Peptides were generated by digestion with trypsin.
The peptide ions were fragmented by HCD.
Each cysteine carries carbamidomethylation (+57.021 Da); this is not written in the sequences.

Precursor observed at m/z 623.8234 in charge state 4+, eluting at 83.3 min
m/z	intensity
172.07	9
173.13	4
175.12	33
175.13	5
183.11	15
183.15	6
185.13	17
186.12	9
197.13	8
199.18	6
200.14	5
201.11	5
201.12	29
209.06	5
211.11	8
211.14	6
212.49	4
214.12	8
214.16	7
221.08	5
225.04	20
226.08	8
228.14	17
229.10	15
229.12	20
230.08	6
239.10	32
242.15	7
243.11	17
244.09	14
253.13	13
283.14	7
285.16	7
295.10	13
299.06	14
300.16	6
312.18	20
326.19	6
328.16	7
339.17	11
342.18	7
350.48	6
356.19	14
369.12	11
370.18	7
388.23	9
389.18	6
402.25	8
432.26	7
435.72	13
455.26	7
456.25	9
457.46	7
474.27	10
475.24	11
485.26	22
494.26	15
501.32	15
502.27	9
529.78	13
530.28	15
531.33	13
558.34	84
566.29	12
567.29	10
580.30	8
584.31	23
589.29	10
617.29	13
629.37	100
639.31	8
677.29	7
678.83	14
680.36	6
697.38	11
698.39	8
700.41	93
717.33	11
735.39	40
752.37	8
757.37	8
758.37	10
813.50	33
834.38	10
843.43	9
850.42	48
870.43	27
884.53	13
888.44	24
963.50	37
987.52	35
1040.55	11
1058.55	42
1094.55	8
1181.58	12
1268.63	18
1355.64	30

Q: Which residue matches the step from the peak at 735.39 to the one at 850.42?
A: Peak-to-peak difference 115.03; matches aspartate (D), residue mass 115.03.

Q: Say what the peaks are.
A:
| m/z | ion |
|---|---|
| 175.12 | y1 |
| 201.12 | a2 |
| 211.11 | b2-H2O |
| 228.14 | int(LGG) |
| 229.10 | int(GGN) |
| 229.12 | b2 |
| 312.18 | y2 |
| 328.16 | int(GGNV) |
| 342.18 | int(LGGN) |
| 356.19 | int(INQ) |
| 455.26 | int(VINQ) |
| 456.25 | b4 |
| 475.24 | y3 |
| 566.29 | b5-H2O |
| 567.29 | b5-NH3 |
| 584.31 | b5 |
| 680.36 | b6-NH3 |
| 697.38 | b6 |
| 735.39 | y5 |
| 850.42 | y6 |
| 963.50 | y7 |
| 1094.55 | y8 |
| 1181.58 | y9 |
| 1268.63 | y10 |
| 1355.64 | y11 |

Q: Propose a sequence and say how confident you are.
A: EVINQILGGNVSSSMIDLFYHR
P(correct): 0.99
Probably mixed in: IPSFGIDGTVALAAGLNVR, charge 3, m/z 624.35; its peaks: b2 211.14, y3 388.23, y4 501.32, b5 502.27, y5 558.34, y6 629.37, y7 700.41, y8 813.50, y9 884.53, b9 888.44, b10 987.52, b11 1058.55